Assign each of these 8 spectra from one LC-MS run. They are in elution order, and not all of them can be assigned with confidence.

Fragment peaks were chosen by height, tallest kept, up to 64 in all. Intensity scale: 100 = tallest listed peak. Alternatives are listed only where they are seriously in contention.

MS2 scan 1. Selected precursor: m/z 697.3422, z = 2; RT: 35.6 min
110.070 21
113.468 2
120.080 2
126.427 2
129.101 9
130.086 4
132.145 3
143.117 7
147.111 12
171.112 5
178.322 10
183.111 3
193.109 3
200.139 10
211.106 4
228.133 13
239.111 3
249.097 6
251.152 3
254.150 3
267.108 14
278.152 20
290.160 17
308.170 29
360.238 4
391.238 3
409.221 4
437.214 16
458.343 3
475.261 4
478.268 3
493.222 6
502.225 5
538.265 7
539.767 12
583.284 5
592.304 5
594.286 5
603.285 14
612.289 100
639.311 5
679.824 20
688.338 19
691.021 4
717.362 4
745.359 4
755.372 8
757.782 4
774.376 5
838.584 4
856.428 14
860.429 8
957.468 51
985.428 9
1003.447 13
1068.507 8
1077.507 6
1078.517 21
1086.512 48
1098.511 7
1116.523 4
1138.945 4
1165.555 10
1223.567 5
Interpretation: GIHETTYNSIMK
How sure: 99%
Labelled peaks:
m/z 110.070: Imm-H
m/z 129.101: y1-H2O
m/z 130.086: y1-NH3
m/z 143.117: a2
m/z 147.111: y1
m/z 171.112: b2
m/z 239.111: HE-CO internal
m/z 249.097: HE-H2O internal
m/z 251.152: IH internal
m/z 267.108: HE internal
m/z 278.152: y2
m/z 290.160: b3-H2O
m/z 308.170: b3
m/z 391.238: y3
m/z 409.221: a4
m/z 437.214: b4
m/z 478.268: y4
m/z 493.222: b9-H2O(2+)
m/z 502.225: b9(2+)
m/z 538.265: b5
m/z 592.304: y5
m/z 603.285: y10-H2O(2+)
m/z 612.289: y10(2+)
m/z 639.311: b6
m/z 688.338: parent-H2O(2+)
m/z 755.372: y6
m/z 856.428: y7
m/z 957.468: y8
m/z 985.428: b9-H2O
m/z 1003.447: b9
m/z 1068.507: y9-H2O
m/z 1086.512: y9
m/z 1098.511: b10-H2O
m/z 1116.523: b10
m/z 1223.567: y10

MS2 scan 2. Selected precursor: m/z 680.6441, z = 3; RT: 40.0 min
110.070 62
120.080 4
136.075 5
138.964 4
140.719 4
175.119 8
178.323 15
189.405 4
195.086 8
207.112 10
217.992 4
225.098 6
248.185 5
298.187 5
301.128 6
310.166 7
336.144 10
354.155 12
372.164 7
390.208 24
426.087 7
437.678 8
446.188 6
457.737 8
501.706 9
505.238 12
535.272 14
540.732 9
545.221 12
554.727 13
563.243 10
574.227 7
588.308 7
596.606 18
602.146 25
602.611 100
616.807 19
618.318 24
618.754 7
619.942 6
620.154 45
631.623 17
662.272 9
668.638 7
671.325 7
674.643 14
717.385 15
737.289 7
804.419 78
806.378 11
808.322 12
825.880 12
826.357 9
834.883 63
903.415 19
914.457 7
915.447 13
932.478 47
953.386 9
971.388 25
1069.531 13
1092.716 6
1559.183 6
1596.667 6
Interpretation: FSHGSYEYHQSVIDNTR
How sure: 99%
Labelled peaks:
m/z 110.070: Imm-H
m/z 120.080: Imm-F
m/z 136.075: Imm-Y
m/z 175.119: y1
m/z 195.086: HG internal
m/z 207.112: a2
m/z 225.098: SH internal
m/z 301.128: YH internal
m/z 354.155: b3-H2O
m/z 372.164: b3
m/z 390.208: y3
m/z 457.737: y8-H2O(2+)
m/z 505.238: y4
m/z 535.272: y9(2+)
m/z 554.727: b9(2+)
m/z 602.611: y15(3+)
m/z 616.807: y10(2+)
m/z 618.318: y5
m/z 618.754: b10(2+)
m/z 631.623: y16(3+)
m/z 662.272: b11(2+)
m/z 674.643: parent-H2O(3+)
m/z 717.385: y6
m/z 804.419: y7
m/z 806.378: y13(2+)
m/z 808.322: b7
m/z 825.880: y14-H2O(2+)
m/z 834.883: y14(2+)
m/z 903.415: y15(2+)
m/z 914.457: y8-H2O
m/z 915.447: y8-NH3
m/z 932.478: y8
m/z 953.386: b8-H2O
m/z 971.388: b8
m/z 1069.531: y9

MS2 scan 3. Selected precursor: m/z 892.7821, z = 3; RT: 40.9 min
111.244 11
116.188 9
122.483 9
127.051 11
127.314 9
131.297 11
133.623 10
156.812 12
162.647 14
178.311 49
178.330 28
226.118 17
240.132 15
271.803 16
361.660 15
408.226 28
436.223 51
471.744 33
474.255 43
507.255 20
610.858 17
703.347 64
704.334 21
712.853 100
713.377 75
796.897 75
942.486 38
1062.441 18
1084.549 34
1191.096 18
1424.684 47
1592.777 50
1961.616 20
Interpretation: H[Oxidation]AAPPAAAPAAAAPAPQQEGTAPAAPTEK
How sure: 30%
Could also be: something unlisted, 70%
Labelled peaks:
m/z 226.118: PQ internal
m/z 240.132: AAP internal
m/z 436.223: b10(2+)
m/z 471.744: b11(2+)
m/z 474.255: y4
m/z 507.255: b12(2+)
m/z 703.347: b8
m/z 704.334: y14-NH3(2+)
m/z 712.853: y14(2+)
m/z 713.377: y7
m/z 796.897: y16(2+)
m/z 942.486: b11
m/z 1084.549: b13
m/z 1191.096: y26(2+)
m/z 1424.684: y14
m/z 1592.777: y16

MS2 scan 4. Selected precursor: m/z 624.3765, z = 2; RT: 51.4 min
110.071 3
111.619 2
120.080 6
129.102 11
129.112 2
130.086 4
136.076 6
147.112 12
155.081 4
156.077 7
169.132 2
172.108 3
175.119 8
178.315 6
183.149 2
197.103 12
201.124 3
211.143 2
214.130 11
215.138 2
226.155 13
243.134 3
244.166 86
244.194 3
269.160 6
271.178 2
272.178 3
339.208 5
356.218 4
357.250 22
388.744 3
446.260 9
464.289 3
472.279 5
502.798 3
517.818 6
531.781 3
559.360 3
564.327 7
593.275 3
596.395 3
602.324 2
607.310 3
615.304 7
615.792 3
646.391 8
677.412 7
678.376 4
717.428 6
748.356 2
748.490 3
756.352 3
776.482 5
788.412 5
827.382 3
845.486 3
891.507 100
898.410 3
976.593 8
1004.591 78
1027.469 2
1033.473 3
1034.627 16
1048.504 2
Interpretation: GRPGPVLVDLPK
How sure: 99%
Labelled peaks:
m/z 129.102: y1-H2O
m/z 130.086: y1-NH3
m/z 147.112: y1
m/z 155.081: PG internal
m/z 183.149: LP-CO internal
m/z 197.103: b2-NH3
m/z 211.143: LP internal
m/z 214.130: b2
m/z 226.155: y2-H2O
m/z 244.166: y2
m/z 339.208: b7(2+)
m/z 357.250: y3
m/z 388.744: b8(2+)
m/z 446.260: b9(2+)
m/z 464.289: PGPVL internal
m/z 472.279: y4
m/z 502.798: b10(2+)
m/z 517.818: y10(2+)
m/z 564.327: b6
m/z 677.412: b7
m/z 748.490: a8
m/z 776.482: b8
m/z 891.507: b9
m/z 976.593: a10
m/z 1004.591: b10
m/z 1034.627: y10

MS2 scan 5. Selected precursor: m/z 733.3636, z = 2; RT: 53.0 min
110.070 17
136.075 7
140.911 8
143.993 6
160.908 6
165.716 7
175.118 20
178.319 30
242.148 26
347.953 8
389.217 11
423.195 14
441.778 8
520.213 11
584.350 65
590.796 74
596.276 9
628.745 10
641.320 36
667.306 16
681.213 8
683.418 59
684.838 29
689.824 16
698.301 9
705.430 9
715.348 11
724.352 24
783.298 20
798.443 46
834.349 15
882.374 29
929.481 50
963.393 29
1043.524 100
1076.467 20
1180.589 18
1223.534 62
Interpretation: PSTHNMDVPNVVR
How sure: 99%
Labelled peaks:
m/z 110.070: Imm-H
m/z 175.118: y1
m/z 423.195: b4
m/z 520.213: b5-NH3
m/z 584.350: y5
m/z 590.796: y10(2+)
m/z 641.320: y11(2+)
m/z 683.418: y6
m/z 684.838: y12(2+)
m/z 724.352: parent-H2O(2+)
m/z 783.298: b7
m/z 798.443: y7
m/z 882.374: b8
m/z 929.481: y8
m/z 1043.524: y9
m/z 1180.589: y10

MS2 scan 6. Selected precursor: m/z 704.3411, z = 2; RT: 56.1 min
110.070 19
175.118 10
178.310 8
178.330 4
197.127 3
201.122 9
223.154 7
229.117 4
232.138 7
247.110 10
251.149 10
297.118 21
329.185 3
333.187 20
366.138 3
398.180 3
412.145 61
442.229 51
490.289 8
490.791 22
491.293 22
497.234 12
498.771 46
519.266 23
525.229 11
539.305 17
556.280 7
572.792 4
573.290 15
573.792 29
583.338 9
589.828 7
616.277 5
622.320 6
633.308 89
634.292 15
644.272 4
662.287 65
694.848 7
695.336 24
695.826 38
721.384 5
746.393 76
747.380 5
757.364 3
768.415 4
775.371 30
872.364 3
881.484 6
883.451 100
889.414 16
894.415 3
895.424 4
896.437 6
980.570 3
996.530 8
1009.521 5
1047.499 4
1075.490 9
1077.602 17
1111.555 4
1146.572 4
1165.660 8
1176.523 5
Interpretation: [Glu->pyro-Glu]-EGQDIHINWTGR
How sure: 75%
Could also be: something unlisted, 25%
Labelled peaks:
m/z 110.070: Imm-H
m/z 175.118: y1
m/z 201.122: DI-CO internal
m/z 223.154: IH-CO internal
m/z 229.117: DI internal
m/z 232.138: y2
m/z 251.149: IH internal
m/z 297.118: b3
m/z 333.187: y3
m/z 412.145: b4
m/z 442.229: y7(2+)
m/z 497.234: a5
m/z 498.771: y8(2+)
m/z 519.266: y4
m/z 525.229: b5
m/z 556.280: y9(2+)
m/z 616.277: y5-NH3
m/z 633.308: y5
m/z 634.292: a6
m/z 644.272: b6-H2O
m/z 662.287: b6
m/z 695.336: parent-H2O(2+)
m/z 695.826: parent-NH3(2+)
m/z 746.393: y6
m/z 747.380: a7
m/z 757.364: b7-H2O
m/z 775.371: b7
m/z 883.451: y7
m/z 889.414: b8
m/z 996.530: y8
m/z 1047.499: a9
m/z 1075.490: b9
m/z 1111.555: y9

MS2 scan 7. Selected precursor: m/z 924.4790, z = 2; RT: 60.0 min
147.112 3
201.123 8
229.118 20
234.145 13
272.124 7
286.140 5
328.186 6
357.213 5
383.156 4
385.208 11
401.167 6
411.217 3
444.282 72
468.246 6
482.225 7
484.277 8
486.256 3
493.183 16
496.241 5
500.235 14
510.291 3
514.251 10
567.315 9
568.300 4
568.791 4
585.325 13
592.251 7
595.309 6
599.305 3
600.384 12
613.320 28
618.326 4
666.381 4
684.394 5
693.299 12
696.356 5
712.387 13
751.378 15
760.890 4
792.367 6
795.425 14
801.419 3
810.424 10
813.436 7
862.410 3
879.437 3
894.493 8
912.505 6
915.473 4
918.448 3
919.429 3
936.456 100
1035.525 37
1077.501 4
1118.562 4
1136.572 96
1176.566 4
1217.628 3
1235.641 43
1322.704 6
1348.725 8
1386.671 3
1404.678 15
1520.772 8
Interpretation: VEVGDIVTVGQC[Trioxidation]RPLSK
How sure: 90%
Labelled peaks:
m/z 147.112: y1
m/z 201.123: a2
m/z 229.118: b2
m/z 234.145: y2
m/z 272.124: VGD internal
m/z 286.140: EVG internal
m/z 328.186: b3
m/z 357.213: a4
m/z 385.208: b4
m/z 401.167: EVGD internal
m/z 444.282: y4
m/z 482.225: b5-H2O
m/z 493.183: GQC[Trioxidation]R internal
m/z 500.235: b5
m/z 568.791: y10(2+)
m/z 585.325: a6
m/z 595.309: b6-H2O
m/z 600.384: y5
m/z 613.320: b6
m/z 618.326: y11(2+)
m/z 684.394: a7
m/z 712.387: b7
m/z 751.378: y6
m/z 760.890: y14(2+)
m/z 795.425: b8-H2O
m/z 801.419: y15-H2O(2+)
m/z 810.424: y15(2+)
m/z 813.436: b8
m/z 862.410: y7-NH3
m/z 879.437: y7
m/z 894.493: b9-H2O
m/z 912.505: b9
m/z 915.473: parent-H2O(2+)
m/z 918.448: y8-H2O
m/z 919.429: y8-NH3
m/z 936.456: y8
m/z 1035.525: y9
m/z 1118.562: y10-H2O
m/z 1136.572: y10
m/z 1217.628: y11-H2O
m/z 1235.641: y11
m/z 1348.725: y12
m/z 1386.671: b13-H2O
m/z 1404.678: b13
m/z 1520.772: y14

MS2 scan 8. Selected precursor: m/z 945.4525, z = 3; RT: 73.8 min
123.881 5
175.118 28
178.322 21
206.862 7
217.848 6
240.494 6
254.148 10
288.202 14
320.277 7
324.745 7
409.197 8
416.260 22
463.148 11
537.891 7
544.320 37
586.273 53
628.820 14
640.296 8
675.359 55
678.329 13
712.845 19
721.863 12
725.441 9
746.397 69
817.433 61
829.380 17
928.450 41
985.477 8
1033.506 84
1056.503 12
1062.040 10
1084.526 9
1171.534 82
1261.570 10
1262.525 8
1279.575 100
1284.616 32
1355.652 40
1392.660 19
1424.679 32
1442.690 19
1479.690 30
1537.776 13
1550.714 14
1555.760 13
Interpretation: IAADTHGYVGADIASLC[Nethylmaleimide]SEAAM[Oxidation]QQIR isolated at M+2
How sure: 99%
Labelled peaks:
m/z 175.118: y1
m/z 288.202: y2
m/z 416.260: y3
m/z 544.320: y4
m/z 586.273: b12(2+)
m/z 678.329: b14(2+)
m/z 712.845: b15-H2O(2+)
m/z 829.380: b8
m/z 928.450: b9
m/z 985.477: b10
m/z 1056.503: b11
m/z 1171.534: b12
m/z 1284.616: b13
m/z 1355.652: b14
m/z 1424.679: b15-H2O
m/z 1442.690: b15
m/z 1537.776: b16-H2O
m/z 1555.760: b16

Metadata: Species listed for the study: Yarrowia lipolytica and Rhodotorula toruloides. Sample conditions: strain: IFO0880; material: cells; method: label-free data-dependent acquisition, Orbitrap Fusion Lumos. Protease for the digest: trypsin. The technique used to fragment the peptides was HCD.